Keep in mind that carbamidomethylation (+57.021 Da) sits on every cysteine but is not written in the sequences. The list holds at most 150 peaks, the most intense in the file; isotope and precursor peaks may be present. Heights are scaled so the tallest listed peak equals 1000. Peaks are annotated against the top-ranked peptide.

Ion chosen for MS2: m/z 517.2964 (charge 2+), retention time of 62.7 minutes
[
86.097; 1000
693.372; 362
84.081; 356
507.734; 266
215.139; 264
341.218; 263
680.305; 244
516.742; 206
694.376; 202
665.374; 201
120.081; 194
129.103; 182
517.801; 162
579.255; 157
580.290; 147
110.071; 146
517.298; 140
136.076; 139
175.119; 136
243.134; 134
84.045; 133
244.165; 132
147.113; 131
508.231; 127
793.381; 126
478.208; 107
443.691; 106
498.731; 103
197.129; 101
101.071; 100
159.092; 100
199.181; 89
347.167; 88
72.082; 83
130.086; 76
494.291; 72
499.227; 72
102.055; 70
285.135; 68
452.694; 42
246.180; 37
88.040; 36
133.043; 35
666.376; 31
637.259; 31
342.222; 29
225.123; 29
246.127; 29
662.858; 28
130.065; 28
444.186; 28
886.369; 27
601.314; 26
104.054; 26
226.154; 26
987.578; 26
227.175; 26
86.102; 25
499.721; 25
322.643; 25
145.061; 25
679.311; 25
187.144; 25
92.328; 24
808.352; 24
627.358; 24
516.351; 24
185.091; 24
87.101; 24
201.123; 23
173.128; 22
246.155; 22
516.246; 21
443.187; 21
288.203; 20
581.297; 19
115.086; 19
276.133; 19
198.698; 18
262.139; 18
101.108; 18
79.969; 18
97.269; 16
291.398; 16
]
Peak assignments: {"86.097": "immonium L/I", "693.372": "b(5)", "84.081": "immonium K-17", "341.218": "y(3)", "694.376": "b(5) isotope", "665.374": "a(5)", "120.081": "immonium F", "129.103": "y(1)-18", "517.801": "precursor^2 isotope", "580.290": "b(4)", "517.298": "precursor^2", "84.045": "immonium E-18", "244.165": "y(2)", "147.113": "y(1)", "130.086": "y(1)-17", "102.055": "immonium E", "666.376": "a(5) isotope", "342.222": "y(3) isotope", "226.154": "y(2)-18", "87.101": "immonium L/I isotope", "581.297": "b(4) isotope", "101.108": "immonium K"}
Potential peptides: {"REFFLPPK": "very likely, 90%"}
Mods: none
Molecular formula: C51H76N12O11
Monoisotopic mass: 1032.5757 Da
Matched intensity: 49%
Protein's organism: Mus musculus
Observed mass: 1032.578 Da
Residues whose order the peaks leave open: R1-F4

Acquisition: In terms of species, the sample is from Mus musculus. The sample: strain: LLCsr; tumor type: lung cancer; extract: membrane-enriched fraction. Protease for the digest: trypsin. Setup: Q Exactive, HCD.